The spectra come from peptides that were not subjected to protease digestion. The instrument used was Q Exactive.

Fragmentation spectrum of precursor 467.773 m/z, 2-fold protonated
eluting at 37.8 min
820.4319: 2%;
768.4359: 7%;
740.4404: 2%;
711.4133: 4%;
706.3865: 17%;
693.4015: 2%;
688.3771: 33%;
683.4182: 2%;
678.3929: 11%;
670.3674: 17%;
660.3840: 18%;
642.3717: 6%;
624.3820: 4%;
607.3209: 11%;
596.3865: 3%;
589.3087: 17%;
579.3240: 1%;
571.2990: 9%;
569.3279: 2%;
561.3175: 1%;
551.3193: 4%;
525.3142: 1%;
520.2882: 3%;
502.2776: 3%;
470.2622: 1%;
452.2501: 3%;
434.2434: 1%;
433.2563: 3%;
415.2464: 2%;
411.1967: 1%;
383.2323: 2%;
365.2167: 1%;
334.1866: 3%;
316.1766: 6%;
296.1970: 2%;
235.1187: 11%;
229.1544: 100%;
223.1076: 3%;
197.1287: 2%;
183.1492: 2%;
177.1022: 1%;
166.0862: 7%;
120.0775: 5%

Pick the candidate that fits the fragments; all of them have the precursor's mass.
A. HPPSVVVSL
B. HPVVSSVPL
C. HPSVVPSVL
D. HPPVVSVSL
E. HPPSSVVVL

Select B (HPVVSSVPL).

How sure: 99%
Interpreted peaks: 197.1287 int(PV) | 229.1544 y2 | 235.1187 b2 | 296.1970 int(PVV) | 316.1766 b3-H2O | 334.1866 b3 | 415.2464 b4-H2O | 433.2563 b4 | 470.2622 int(PVVSS) | 520.2882 b5 | 569.3279 int(PVVSSV) | 579.3240 a6 | 589.3087 b6-H2O | 607.3209 b6 | 678.3929 a7 | 688.3771 b7-H2O | 706.3865 b7